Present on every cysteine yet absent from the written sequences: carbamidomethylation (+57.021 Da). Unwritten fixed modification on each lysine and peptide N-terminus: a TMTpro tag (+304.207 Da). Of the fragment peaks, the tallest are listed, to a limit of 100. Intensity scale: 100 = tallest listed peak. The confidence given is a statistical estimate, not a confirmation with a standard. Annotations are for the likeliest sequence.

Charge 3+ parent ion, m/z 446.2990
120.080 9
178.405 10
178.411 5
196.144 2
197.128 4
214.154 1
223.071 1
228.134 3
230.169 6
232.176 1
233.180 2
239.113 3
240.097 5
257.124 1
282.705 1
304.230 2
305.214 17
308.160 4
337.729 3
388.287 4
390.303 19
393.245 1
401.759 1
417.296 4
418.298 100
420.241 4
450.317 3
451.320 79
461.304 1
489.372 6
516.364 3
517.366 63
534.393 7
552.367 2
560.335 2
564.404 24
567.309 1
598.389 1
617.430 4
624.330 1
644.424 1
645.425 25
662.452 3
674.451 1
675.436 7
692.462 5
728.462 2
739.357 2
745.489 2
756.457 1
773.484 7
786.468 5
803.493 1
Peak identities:
ion	m/z
y1	451.320
y2	564.404
y2²⁺	282.705
y3	692.462
b1	418.298
b4	645.425
b5	773.484
y3-H2O	674.451
y3-NH3	675.436
y4-H2O	745.489
b5-NH3	756.457
a1	390.303
a4	617.430
int GVA	228.134
cleaved tag	305.214
Sequences that fit:
1) LGVAQIK, leaning, 80%
2) LVGAQIK, doubtful, 5%
Precursor neutral mass: 1335.875 Da

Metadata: The sample under study is from Homo sapiens. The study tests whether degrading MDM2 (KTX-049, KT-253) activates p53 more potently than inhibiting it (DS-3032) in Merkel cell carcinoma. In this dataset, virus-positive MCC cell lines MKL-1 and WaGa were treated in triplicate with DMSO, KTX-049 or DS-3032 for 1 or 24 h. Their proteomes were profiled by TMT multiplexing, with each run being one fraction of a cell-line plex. The protease used was trypsin. Note that the data were acquired on Orbitrap Fusion Lumos with HCD fragmentation.